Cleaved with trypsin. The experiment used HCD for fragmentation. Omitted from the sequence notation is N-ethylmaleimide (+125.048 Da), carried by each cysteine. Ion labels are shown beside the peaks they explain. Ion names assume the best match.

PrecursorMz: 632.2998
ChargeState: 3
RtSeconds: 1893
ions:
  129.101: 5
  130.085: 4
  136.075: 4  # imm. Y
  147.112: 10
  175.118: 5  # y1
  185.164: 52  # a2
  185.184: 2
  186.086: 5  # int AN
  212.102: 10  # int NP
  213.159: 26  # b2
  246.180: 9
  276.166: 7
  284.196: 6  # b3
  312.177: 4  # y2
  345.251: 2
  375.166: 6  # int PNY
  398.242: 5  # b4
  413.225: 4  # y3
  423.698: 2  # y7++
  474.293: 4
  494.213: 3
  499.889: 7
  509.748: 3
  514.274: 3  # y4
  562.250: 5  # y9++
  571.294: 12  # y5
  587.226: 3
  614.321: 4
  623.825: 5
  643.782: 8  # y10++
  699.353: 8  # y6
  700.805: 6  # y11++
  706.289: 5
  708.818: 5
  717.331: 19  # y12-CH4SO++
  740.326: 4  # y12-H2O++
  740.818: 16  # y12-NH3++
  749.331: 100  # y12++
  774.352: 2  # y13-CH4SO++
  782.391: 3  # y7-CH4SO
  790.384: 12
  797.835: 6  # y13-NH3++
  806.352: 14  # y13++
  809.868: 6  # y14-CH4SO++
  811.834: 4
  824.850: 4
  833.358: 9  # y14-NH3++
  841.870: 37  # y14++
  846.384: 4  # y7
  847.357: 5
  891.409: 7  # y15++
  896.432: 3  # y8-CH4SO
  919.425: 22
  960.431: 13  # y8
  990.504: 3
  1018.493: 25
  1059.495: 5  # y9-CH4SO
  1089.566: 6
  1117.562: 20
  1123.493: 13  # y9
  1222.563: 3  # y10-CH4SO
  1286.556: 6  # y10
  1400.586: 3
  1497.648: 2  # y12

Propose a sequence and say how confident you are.
LVANPNYYNM[Oxidation]QGTTHR
Assignment confidence: 0.99
Next best: none close
Likely interfering peptide: RIQYGGDEVVK (2+), giving 147.11 y1, 246.18 y2, 345.25 y3, 474.29 y4, 790.38 b7, 919.43 b8, 1018.49 b9, 1117.56 b10